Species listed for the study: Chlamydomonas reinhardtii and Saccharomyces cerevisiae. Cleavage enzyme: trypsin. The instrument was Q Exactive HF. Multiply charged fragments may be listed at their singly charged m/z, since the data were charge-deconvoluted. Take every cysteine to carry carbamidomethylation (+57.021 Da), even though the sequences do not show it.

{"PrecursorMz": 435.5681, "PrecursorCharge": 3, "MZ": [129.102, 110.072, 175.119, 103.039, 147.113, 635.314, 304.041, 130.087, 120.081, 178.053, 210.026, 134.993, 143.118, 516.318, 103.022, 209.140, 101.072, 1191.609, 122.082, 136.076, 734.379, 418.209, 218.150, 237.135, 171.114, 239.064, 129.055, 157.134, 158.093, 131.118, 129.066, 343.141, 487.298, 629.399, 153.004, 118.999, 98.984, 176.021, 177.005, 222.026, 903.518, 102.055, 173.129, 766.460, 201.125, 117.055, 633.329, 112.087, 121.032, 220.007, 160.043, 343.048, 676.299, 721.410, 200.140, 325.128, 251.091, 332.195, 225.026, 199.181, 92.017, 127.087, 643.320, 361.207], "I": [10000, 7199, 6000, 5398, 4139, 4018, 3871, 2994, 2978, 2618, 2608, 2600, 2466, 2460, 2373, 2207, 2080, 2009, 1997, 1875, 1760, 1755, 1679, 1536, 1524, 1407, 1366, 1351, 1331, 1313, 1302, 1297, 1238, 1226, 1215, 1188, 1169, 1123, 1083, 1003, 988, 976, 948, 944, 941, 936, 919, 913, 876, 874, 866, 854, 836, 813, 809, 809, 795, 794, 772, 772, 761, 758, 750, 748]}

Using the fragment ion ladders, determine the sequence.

The precursor, m/z 435.5681 with charge state 3+, has neutral mass 1303.682 Da.

y ladder, read from the C-terminal end, beginning with water plus a proton (19.018):
y1 147.113: +128.095 = K
y2 218.150: +71.037 = A
y3 332.195: +114.045 = N
y5 516.318: +184.123 = a gap that fits A + L/I (order open)
y6 629.399: +113.081 = L/I
y7 766.460: +137.061 = H
y8 903.518: +137.058 = H
y10 1191.609: +288.091 = a gap that fits C(+57.02) + Q (order open)
Difference between MH+ and the last y ion: 113.08 = L/I

Reading, N- to C-terminus: L{288.091}HHL{184.123}NAK (unresolved stretches are given as masses). Each L may be isoleucine.

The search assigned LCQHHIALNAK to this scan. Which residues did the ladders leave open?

288.091 Da is C[Carbamidomethyl]Q, whose residues add up to 288.089.
184.123 Da is AL, whose residues add up to 184.121.
The peptide's calculated mass is 1303.682 Da.

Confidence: 99%
What each peak is:
| m/z | ion |
|---|---|
| 129.10 | y1-H2O |
| 110.07 | H immonium |
| 147.11 | y1 |
| 130.09 | y1-NH3 |
| 516.32 | y5 |
| 101.07 | Q immonium |
| 1191.61 | y10 |
| 218.15 | y2 |
| 629.40 | y6 |
| 903.52 | y8 |
| 766.46 | y7 |
| 201.13 | y2-NH3 |
| 676.30 | b5 |
| 200.14 | y2-H2O |
| 332.20 | y3 |